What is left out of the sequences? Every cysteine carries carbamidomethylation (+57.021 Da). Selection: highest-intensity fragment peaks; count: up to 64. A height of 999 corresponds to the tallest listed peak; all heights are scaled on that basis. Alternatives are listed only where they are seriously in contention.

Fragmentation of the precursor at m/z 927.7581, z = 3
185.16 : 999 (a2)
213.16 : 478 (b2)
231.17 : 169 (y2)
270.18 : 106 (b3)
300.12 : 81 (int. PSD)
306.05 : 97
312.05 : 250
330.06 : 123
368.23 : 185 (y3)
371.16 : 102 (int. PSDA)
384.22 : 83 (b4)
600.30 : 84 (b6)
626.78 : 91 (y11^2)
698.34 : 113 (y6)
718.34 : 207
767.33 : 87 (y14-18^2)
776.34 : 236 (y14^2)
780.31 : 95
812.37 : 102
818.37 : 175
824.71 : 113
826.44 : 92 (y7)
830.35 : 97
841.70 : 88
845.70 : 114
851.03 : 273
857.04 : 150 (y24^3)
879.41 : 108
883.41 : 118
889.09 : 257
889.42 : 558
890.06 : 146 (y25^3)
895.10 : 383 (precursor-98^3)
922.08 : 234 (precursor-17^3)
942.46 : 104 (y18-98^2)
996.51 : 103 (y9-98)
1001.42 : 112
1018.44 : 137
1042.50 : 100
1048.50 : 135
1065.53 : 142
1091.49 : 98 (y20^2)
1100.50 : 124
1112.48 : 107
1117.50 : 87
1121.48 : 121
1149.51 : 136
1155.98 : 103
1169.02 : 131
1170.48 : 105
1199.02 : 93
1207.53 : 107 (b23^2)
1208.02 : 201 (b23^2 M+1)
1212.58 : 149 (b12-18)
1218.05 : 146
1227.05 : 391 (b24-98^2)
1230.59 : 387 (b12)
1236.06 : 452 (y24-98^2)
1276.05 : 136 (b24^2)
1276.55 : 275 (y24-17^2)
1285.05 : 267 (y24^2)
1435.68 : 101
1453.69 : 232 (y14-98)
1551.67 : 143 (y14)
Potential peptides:
- IVGNTDAEKNSTPSDASS(ph)TKNTDHIV, probability 0.60
- IVGNTDAEKNSTPSDAS(ph)STKNTDHIV, probability 0.20
- IVGNTDAEKNSTPSDASST(ph)KNTDHIV, probability 0.15
Localization is not certain.

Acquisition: Species listed for the study: Saccharomyces cerevisiae and Homo sapiens. Conditions of this sample: extract: phosphopeptides (Fe(III)-IMAC enrichment). Recorded on Orbitrap Fusion Lumos.